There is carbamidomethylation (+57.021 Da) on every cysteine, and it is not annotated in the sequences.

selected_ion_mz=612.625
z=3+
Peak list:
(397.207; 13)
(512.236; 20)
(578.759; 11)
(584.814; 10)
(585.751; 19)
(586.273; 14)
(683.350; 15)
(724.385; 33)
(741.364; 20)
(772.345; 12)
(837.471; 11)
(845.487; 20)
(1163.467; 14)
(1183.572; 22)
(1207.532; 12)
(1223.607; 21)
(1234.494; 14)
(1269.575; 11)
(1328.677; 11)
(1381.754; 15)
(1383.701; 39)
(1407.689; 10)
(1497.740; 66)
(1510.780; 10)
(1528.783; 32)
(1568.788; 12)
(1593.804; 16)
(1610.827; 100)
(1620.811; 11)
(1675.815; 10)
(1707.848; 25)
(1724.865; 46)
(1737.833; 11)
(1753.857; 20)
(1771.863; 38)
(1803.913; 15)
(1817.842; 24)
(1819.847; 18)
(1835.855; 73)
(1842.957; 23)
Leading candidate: CM[Oxidation]M[Oxidation]TLQGHTAAVWAVK (probable, 90%)
Mods: oxidation on M2 and oxidation on M3; Elemental formula: C78H126N22O23S3; Intensity explained: 21%; Cleavages seen: 6 of 15; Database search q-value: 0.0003; Protein's organism: Mus musculus; Precursor neutral mass: 1834.853 Da; Residues whose order the peaks leave open: T4-H8, T9-A10, V12-K16
What each peak is:
y8: 845.487
b10: 1163.467
b11: 1234.494
y13: 1381.754
y14-H2O: 1510.780
y14: 1528.783
y15: 1675.815
precursor: 1835.855

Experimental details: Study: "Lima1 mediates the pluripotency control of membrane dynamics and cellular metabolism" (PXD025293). Species of origin: Mus musculus. The sample: treatment: proximity-dependent biotinylation of Lima1 interactors; extract: anti-biotin antibody enrichment of biotinylated peptides. Protease for the digest: trypsin. Spectrometer: timsTOF Pro. Fragment peaks have been charge-reduced to 1+ wherever their charge could be determined.